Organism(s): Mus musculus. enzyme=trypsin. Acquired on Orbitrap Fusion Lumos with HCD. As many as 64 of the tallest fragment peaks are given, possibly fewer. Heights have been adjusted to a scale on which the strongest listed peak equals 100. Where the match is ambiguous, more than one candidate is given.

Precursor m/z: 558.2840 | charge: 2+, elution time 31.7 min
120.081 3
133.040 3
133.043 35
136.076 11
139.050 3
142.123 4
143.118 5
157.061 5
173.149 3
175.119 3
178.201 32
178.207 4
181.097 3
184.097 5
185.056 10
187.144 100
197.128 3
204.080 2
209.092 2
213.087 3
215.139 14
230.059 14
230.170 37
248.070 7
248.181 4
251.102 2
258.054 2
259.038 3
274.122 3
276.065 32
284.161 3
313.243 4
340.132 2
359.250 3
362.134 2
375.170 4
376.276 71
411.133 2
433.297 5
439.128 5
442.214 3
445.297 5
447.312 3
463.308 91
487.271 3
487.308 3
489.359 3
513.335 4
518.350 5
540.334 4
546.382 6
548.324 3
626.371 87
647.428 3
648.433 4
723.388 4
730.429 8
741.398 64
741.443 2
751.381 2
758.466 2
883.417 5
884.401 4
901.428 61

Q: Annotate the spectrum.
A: 133.043: immonium C(cam), 136.076: immonium Y, 187.144: a_2, 197.128: b_2-H2O, 215.139: b_2, 230.170: cleaved tag, 248.070: int(C(+57.02)D-CO), 251.102: int(YS), 274.122: int(LC(+57.02)), 276.065: int(C(+57.02)D), 359.250: y_1-NH3, 375.170: b_3, 376.276: y_1, 439.128: int(C(+57.02)DY), 442.214: y_5-H2O++, 445.297: y_2-H2O, 463.308: y_2, 626.371: y_3, 723.388: y_4-H2O, 741.398: y_4, 883.417: y_5-H2O, 884.401: y_5-NH3, 901.428: y_5

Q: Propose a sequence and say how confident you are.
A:
* TLC(+57.02)DYSK(+229.16), 98%

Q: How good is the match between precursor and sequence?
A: The m/z calculates to 558.2839, so the error is +0.3 ppm.

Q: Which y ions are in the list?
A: y1, y2, y3, y4 and y5.

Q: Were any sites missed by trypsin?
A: None present.

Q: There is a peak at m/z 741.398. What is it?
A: m/z 741.398 is identified as y_4, representing the last 4 residues (DYSK), charge 1+.